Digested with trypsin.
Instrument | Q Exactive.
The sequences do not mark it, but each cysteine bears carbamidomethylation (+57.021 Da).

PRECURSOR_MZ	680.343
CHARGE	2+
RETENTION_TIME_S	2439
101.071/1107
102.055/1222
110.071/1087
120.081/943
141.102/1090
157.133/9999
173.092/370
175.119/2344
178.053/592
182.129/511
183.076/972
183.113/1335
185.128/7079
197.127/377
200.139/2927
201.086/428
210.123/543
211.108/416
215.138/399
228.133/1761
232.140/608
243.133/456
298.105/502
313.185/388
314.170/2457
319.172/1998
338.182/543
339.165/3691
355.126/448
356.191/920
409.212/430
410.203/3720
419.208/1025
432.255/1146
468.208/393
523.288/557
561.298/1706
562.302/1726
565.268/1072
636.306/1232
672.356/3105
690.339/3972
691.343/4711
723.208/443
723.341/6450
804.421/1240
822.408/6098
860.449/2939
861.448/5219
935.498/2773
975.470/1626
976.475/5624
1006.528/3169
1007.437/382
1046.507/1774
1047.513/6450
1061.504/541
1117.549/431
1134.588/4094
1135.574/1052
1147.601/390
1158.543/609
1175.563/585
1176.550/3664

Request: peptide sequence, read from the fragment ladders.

The neutral mass calculated from the precursor m/z 680.343 and charge 2+ is 1358.671 Da.

Here is the y series, read from the C-terminus and starting from water plus a proton (19.018):
y1 175.119: +156.101 = R
y2 232.140: +57.021 = G
y3 319.172: +87.032 = S
y4 432.255: +113.083 = L/I
y5 561.298: +129.043 = E
y6 690.339: +129.041 = E
y8 860.449: +170.110 = possibly A + V, or G + L/I (order not shown)
y9 975.470: +115.021 = D
y10 1046.507: +71.037 = A
From the last y ion up to MH+: 313.17 = a gap (residues unknown)

b series, N-terminal end first, starting from the mass of a proton (1.007):
b2 185.128: +184.121 = possibly A + L/I (order not shown)
b3 314.170: +129.042 = E

That gives [184.121 Da]EAD[170.110 Da]EELSGR; these steps do not settle the rest. L = Leu or Ile.

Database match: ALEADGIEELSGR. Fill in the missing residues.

184.121: AL, 184.121 by calculation
170.110: GI, 170.106 by calculation
The peptide's calculated mass is 1358.668 Da.

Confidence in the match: 0.99
Fragment assignments: 102.055 (imm. E); 157.133 (a2); 175.119 (y1); 185.128 (b2); 232.140 (y2); 314.170 (b3); 319.172 (y3); 432.255 (y4); 561.298 (y5); 636.306 (y12-17^2+); 690.339 (y6); 860.449 (y8); 975.470 (y9); 1046.507 (y10)